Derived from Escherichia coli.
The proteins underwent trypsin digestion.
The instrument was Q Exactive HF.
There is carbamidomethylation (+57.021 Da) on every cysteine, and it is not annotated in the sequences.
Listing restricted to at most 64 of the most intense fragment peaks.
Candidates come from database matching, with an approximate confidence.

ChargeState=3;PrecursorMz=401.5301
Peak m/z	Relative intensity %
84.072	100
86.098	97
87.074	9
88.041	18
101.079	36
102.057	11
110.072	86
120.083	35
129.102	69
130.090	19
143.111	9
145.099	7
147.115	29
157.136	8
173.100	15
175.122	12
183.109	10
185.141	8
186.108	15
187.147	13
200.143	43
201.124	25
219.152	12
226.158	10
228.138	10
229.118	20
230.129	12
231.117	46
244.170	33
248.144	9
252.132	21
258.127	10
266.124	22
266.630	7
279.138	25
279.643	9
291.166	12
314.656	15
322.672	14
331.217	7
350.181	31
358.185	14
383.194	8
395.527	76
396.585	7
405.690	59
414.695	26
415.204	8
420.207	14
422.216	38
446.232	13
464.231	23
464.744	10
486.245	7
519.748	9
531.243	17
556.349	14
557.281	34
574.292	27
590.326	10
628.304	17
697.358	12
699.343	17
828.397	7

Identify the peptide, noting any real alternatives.
QFVEAAHESGK, firm, 99%

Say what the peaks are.
y1: 147.115
y3: 291.166
y4: 420.207
y5²⁺: 279.138
y6: 628.304
y6²⁺: 314.656
y7: 699.343
y8²⁺: 414.695
y9²⁺: 464.231
y1-H2O: 129.102
y8-H2O²⁺: 405.690
b2-H2O: 258.127
p-H2O³⁺: 395.527
imm(H): 110.072
imm(F): 120.083

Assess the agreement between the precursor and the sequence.
The mass error is -3.6 ppm, as the calculated m/z is 401.5315.

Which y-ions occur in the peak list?
y1, y3, y4, y5, y6, y7, y8 and y9.